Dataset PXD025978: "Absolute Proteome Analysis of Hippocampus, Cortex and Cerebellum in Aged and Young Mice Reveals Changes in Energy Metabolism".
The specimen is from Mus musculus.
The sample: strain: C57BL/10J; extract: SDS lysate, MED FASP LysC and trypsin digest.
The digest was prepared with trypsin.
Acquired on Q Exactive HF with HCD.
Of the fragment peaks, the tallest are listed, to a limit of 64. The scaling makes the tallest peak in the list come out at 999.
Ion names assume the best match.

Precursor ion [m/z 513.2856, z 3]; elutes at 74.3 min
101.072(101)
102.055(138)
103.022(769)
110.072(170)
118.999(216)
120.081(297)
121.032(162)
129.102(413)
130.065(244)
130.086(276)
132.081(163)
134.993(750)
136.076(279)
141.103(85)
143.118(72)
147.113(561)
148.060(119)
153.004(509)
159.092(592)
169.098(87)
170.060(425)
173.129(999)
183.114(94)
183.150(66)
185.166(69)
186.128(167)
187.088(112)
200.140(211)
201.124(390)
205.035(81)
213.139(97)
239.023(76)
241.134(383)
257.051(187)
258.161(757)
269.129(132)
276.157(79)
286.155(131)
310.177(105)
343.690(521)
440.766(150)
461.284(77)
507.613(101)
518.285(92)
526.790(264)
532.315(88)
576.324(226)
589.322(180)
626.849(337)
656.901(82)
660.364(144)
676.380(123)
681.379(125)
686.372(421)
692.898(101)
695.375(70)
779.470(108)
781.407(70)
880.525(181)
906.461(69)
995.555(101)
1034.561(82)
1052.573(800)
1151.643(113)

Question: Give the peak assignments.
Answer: 147.113 -> y1 +K, 310.177 -> y2 +Y, 880.525 -> y7, 440.766 -> y7++, 995.555 -> y8 +D, 1052.573 -> y9 +G, 526.790 -> y9++, 1151.643 -> y10 +V, 576.324 -> y10++, 626.849 -> y11++ +T, 676.380 -> y12++ +V, 286.155 -> b2 +WV, 129.102 -> y1-H2O, 130.086 -> y1-NH3, 1034.561 -> y9-H2O, 258.161 -> a2, 507.613 -> p-NH3+++, 136.076 -> imm. Y, 159.092 -> imm. W

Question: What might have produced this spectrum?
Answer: WVTVGDTSLRIYK
Assignment confidence: near certain, 99%